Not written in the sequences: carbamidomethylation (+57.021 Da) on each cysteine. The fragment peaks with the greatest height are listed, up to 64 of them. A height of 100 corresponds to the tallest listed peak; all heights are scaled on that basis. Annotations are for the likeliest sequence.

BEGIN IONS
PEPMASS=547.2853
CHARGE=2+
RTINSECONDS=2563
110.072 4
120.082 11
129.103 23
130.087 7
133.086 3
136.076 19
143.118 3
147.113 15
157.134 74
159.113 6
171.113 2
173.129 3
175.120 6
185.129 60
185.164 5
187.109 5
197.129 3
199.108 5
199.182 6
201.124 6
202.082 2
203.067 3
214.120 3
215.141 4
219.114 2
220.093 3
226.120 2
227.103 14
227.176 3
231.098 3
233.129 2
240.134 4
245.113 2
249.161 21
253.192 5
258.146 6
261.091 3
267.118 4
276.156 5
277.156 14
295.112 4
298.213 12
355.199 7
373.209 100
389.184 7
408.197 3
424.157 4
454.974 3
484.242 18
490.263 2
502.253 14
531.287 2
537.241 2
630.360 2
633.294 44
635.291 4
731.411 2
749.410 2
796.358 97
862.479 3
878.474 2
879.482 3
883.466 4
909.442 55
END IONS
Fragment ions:
  147.113 y1
  276.156 y2
  373.209 y3
  502.253 y4
  633.294 y5
  796.358 y6
  909.442 y7
  185.129 b2
  298.213 b3
  129.103 y1-H2O
  130.087 y1-NH3
  258.146 y2-H2O
  355.199 y3-H2O
  484.242 y4-H2O
  157.134 a2
  199.108 internal EP-CO
  199.182 internal LI-CO
  227.103 internal EP
  227.176 internal LI
  249.161 internal IY-CO
  261.091 internal ME
  267.118 internal YM-CO
  277.156 internal IY
  295.112 internal YM
  408.197 internal IYM
  424.157 internal YME
  537.241 internal IYME
  136.076 immonium Y
Hits:
* ALIYMEPEK, 99%
Modified residues: none; Molecular formula: C50H80N10O15S; Bond coverage: 7 of 8; Protein: Leucine--tRNA ligase, cytoplasmic (LARS1, Q9P2J5); Location: 504-512; Organism: Homo sapiens; Precursor neutral mass: 1092.556 Da; Stretches of unproven order: A1-L2

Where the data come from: The analysed material came from Homo sapiens. Frag. method: HCD.